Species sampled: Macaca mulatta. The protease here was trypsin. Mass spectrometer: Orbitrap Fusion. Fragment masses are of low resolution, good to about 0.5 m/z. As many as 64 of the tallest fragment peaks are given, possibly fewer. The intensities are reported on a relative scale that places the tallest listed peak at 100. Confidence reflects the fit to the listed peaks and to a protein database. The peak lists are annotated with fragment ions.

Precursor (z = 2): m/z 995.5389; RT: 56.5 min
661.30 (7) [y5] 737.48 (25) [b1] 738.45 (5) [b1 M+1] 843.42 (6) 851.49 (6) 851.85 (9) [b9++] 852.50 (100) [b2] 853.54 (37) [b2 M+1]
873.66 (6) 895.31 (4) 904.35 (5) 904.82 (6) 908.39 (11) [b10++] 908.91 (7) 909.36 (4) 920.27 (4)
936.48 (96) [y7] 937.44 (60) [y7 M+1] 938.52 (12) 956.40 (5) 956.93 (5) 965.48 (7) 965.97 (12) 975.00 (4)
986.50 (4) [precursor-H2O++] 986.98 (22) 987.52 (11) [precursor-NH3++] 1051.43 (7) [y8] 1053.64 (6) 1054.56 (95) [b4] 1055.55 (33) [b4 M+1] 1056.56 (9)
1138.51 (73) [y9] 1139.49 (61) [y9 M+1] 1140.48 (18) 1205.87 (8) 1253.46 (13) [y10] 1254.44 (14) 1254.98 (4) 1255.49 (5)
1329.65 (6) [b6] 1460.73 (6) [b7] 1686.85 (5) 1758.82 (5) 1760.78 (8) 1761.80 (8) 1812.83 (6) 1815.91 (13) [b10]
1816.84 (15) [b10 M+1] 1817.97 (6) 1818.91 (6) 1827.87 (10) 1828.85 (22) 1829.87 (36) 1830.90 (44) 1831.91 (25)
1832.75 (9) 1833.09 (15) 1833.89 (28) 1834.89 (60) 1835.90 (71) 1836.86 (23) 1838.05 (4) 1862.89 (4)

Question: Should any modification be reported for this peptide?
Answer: Yes, it carries a TMTpro tag on the N-terminus and a TMTpro tag on K1.

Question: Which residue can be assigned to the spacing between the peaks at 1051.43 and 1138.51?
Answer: A gap of 87.08 fits serine (S), residue mass 87.03.

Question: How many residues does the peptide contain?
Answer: Number of residues: 11.

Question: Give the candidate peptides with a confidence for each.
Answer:
1. (tmtpro)-K(tmtpro)DSDFQMNQLR | confident, 99%

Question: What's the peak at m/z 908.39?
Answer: The peak at m/z 908.39 comes from b10++, that is, the first 10 residues (KDSDFQMNQL), charge 2+.

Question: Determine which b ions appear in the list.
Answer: b1, b2, b4, b6, b7, b9 and b10.